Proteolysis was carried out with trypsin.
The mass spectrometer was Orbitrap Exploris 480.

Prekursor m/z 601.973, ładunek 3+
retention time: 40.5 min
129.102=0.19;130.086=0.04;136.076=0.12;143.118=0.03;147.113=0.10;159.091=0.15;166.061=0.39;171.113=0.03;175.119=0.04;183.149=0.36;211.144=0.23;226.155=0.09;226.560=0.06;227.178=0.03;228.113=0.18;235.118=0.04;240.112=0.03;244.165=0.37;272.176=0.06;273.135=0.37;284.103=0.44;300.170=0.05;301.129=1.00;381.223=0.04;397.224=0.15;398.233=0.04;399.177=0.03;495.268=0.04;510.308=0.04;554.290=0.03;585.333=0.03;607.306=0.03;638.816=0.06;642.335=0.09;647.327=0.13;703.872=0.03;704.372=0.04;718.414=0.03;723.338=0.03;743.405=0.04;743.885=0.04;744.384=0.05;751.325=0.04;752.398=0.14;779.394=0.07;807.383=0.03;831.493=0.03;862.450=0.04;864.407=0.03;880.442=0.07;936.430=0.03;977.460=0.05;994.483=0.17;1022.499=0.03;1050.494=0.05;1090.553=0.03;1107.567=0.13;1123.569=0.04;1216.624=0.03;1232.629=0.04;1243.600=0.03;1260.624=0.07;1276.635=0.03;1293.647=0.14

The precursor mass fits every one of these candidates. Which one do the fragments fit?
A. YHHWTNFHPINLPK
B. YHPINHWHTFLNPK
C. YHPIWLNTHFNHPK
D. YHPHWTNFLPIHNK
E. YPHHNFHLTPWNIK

C - YHPIWLNTHFNHPK.

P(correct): 99%
Identified fragments:
ion	m/z
y1-H2O	129.102
y1-NH3	130.086
imm. Y	136.076
y1	147.113
imm. W	159.091
PI-CO internal	183.149
PI internal	211.144
y2-H2O	226.155
HP internal	235.118
y2	244.165
IW-CO internal	272.176
a2	273.135
IW internal	300.170
b2	301.129
y3	381.223
PIW internal	397.224
HFN internal	399.177
y4	495.268
PIWL internal	510.308
y9 2+	554.290
y10-NH3 2+	638.816
y5	642.335
y10 2+	647.327
y11 2+	703.872
y11 2+ iso1	704.372
y12-NH3 2+	743.885
y12-NH3 2+ iso1	744.384
y12 2+	752.398
y6	779.394
y7	880.442
y8-NH3	977.460
y8	994.483
y9	1107.567
y10	1293.647